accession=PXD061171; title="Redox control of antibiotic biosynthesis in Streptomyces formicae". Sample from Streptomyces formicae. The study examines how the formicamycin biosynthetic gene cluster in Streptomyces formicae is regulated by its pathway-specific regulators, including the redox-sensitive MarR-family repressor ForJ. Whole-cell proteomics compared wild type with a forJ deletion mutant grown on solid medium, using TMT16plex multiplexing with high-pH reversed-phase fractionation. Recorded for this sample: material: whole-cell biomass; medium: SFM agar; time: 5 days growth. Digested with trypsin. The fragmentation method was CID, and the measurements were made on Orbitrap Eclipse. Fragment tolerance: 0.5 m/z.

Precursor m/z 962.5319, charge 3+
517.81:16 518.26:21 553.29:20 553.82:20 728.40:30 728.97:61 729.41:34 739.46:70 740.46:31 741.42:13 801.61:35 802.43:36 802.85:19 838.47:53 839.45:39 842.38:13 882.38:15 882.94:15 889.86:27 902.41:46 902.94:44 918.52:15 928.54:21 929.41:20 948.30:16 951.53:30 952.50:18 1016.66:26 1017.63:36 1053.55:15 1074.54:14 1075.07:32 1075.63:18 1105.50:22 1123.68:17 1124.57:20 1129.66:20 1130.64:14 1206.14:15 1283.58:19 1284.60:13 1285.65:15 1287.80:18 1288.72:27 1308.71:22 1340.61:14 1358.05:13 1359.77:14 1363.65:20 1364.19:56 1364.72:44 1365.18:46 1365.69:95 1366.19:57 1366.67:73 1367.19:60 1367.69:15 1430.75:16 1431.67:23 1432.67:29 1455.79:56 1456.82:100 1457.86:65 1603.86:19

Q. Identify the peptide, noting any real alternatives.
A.
  (tmtpro)-TAFDVLTAC(cam)FPAGTLSGAPK(tmtpro)PR: almost certain, 99%

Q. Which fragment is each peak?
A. 801.61 y4 | 1016.66 y7 | 1129.66 y8 | 1287.80 y10 | 1455.79 y12 | 728.40 y12(2+) | 802.43 y13(2+) | 882.38 y14(2+) | 1074.54 y18(2+) | 739.46 b4 | 838.47 b5 | 951.53 b6 | 1123.68 b8 | 1283.58 b9 | 1430.75 b10 | 740.46 b4+i | 952.50 b6+i | 1130.64 y8+i | 1284.60 b9+i